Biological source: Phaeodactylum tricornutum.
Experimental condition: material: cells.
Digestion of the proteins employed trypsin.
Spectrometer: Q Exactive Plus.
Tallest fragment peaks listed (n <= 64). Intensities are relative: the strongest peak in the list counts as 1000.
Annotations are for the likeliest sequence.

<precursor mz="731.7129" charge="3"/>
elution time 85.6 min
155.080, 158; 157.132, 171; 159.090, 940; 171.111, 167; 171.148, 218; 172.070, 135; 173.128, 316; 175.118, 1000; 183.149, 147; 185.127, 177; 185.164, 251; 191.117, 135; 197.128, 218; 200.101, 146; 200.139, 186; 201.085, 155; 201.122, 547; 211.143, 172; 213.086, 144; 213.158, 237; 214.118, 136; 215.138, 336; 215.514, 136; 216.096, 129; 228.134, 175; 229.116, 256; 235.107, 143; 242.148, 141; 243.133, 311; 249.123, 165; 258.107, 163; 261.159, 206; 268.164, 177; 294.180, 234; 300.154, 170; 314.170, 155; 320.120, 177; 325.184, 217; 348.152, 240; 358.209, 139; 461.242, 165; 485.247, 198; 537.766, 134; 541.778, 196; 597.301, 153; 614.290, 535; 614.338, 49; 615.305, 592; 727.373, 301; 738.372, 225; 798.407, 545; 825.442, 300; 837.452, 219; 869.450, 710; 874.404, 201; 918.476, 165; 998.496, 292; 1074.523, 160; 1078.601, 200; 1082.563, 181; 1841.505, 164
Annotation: 175.118 -> y1 | 869.450 -> y7 | 615.305 -> b7 | 798.407 -> y6 | 614.290 -> y4 | 727.373 -> y5 | 825.442 -> b9 | 998.496 -> y8 | 485.247 -> y3 | 541.778 -> b11^2+ | 228.134 -> internal GGL | 918.476 -> y16^2+ | 314.170 -> internal LEA | 597.301 -> b7-H2O
Peptide matches:
1. KGDGGLSPLQELEAALEFYR [0.99]
Molecular formula: C98H153N25O32
Precursor error: +2.5 ppm
Matched intensity: 35%
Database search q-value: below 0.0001
From protein: Uncharacterized protein (PTTT1_LOCUS23331, A0A8J9X3L5)
Taxon: Phaeodactylum tricornutum
Observed mass: 2192.117 Da
Order not shown by the fragments: K1-G4, G5-S7, P8-L9, Q10-E11, F18-Y19